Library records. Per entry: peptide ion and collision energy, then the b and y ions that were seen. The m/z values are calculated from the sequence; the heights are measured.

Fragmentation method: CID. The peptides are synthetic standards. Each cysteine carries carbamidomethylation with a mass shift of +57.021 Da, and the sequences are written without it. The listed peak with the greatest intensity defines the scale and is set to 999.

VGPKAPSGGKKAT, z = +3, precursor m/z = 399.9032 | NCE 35
120.066	10	y1
157.097	70	b2
227.145	10	b5 2+
252.661	30	y5 2+
275.671	60	b6 2+
281.171	80	y6 2+
319.198	40	y3
324.687	10	y7 2+
347.698	999	b8 2+
373.214	120	y8 2+
382.245	40	b4
408.732	70	y9 2+
447.293	10	y4
453.282	90	b5
472.780	100	y10 2+
504.314	140	y5
521.306	360	y11 2+
539.822	340	b12 2+
549.817	549	y12 2+
550.335	280	b6
561.336	100	y6
637.367	20	b7
648.367	50	y7
745.420	50	y8
816.457	30	y9
879.505	20	b10

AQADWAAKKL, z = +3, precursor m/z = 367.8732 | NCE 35
200.103	90	b2
271.140	20	b3
358.726	100	y6 2+
386.167	10	b4
416.240	40	y7 2+
451.758	999	y8 2+
459.329	30	y4
485.759	20	b9 2+
515.788	70	y9 2+

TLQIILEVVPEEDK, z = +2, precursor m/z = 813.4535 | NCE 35
343.198	30	b3
456.282	50	b4
569.366	80	b5
617.278	999	y5
682.450	100	b6
706.388	60	y12 2+
716.346	360	y6
910.561	290	b8
944.457	200	y8
1009.629	589	b9
1057.541	190	y9
1170.625	80	y10
1283.709	50	y11
1364.767	10	b12

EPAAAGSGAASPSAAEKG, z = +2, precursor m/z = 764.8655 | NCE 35
298.140	20	b3
333.177	70	y3
369.177	20	b4
404.214	120	y4
440.214	50	b5
475.251	80	y5
497.235	30	b6
562.283	40	y6
580.781	40	y14 2+
584.267	100	b7
616.299	80	y15 2+
641.289	50	b8
651.818	70	y16 2+
659.336	999	y7
700.344	40	y17 2+
712.326	80	b9
746.368	939	y8
783.363	110	b10
817.405	559	y9
870.395	160	b11
888.442	200	y10
945.464	500	y11
1032.496	260	y12
1054.480	20	b13
1089.517	919	y13
1125.517	50	b14
1160.554	340	y14
1196.554	30	b15
1231.591	50	y15
1302.628	20	y16
1325.597	90	b16

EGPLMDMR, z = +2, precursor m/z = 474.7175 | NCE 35
175.119	70	y1
187.071	80	b2
306.159	200	y2
333.159	30	y5 2+
381.685	230	y6 2+
397.208	20	b4
410.196	30	y7 2+
421.186	999	y3
528.249	30	b5
552.227	509	y4
643.276	70	b6
665.311	20	y5
762.364	150	y6
774.316	20	b7
819.385	20	y7

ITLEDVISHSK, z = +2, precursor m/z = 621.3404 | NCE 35
215.139	150	b2
234.145	70	y2
328.223	40	b3
335.698	20	y6 2+
371.204	100	y3
393.211	50	y7 2+
457.266	180	b4
458.236	460	y4
504.772	20	b9 2+
514.275	999	y9 2+
548.288	30	b10 2+
564.798	799	y10 2+
571.320	440	y5
572.293	240	b5
670.388	240	y6
671.361	270	b6
784.445	110	b7
785.415	559	y7
871.477	50	b8
914.458	539	y8
1008.536	100	b9
1027.542	649	y9
1095.568	100	b10
1128.589	90	y10

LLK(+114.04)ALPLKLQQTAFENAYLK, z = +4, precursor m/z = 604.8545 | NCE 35
227.175	20	b2
260.197	30	y2
304.674	10	y5 2+
327.221	130	b5 2+
369.195	20	y6 2+
375.747	40	b6 2+
423.260	70	y3
432.289	60	b7 2+
442.729	599	y7 2+
454.294	60	b11 3+
469.313	40	b3
478.248	100	y8 2+
487.977	529	b12 3+
494.297	50	y4
511.656	280	b13 3+
528.772	30	y9 2+
540.350	60	b4
552.879	10	b9 2+
560.678	90	b14 3+
588.661	100	y15 3+
592.801	30	y10 2+
608.340	80	y5
616.908	110	b10 2+
626.356	20	y16 3+
641.707	30	b16 3+
653.434	220	b5
665.386	180	b17 3+
680.937	100	b11 2+
713.372	30	y12 2+
719.740	120	b18 3+
731.461	400	b12 2+
737.383	290	y6
750.487	10	b6
766.980	529	b13 2+
777.420	10	y13 2+
833.962	20	y14 2+
840.514	30	b14 2+
863.571	20	b7
882.488	80	y15 2+
884.451	999	y7
905.035	30	b15 2+
955.488	120	y8
997.575	50	b17 2+
1056.536	20	y9
1079.107	40	b18 2+